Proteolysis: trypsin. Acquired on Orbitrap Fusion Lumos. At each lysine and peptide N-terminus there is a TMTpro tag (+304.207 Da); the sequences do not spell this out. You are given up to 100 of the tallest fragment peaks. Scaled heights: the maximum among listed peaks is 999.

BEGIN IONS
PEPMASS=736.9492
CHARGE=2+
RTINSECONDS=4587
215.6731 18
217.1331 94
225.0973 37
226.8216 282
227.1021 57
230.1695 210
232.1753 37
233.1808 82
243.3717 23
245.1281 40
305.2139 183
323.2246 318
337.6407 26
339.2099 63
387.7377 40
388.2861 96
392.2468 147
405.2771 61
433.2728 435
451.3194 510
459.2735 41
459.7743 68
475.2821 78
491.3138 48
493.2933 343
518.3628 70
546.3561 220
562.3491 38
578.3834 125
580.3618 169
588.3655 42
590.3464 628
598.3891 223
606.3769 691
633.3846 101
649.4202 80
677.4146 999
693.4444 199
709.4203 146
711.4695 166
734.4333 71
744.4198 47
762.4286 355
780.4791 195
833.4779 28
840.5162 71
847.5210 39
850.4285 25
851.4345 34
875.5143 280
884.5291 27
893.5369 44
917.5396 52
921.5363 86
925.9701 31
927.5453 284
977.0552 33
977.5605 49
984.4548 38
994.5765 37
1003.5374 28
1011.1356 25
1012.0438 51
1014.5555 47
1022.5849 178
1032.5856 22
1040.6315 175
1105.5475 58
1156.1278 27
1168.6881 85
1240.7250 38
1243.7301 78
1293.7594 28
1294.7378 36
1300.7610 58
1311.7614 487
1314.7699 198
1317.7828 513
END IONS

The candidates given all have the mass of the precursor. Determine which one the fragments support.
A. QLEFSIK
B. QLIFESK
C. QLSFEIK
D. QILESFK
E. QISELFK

QISELFK, choice E. Ion matches (b and y): 6 for A, 6 for B, 9 for C, 8 for D and 12 for E.

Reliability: 0.99
Peak annotations:
mz,ion
305.2139,whole tag
405.2771,a1
433.2728,b1
451.3194,y1
518.3628,a2
546.3561,b2
598.3891,y2
633.3846,b3
711.4695,y3
734.4333,a4
744.4198,b4-18
762.4286,b4
840.5162,y4
847.5210,a5
875.5143,b5
927.5453,y5
1022.5849,b6
1040.6315,y6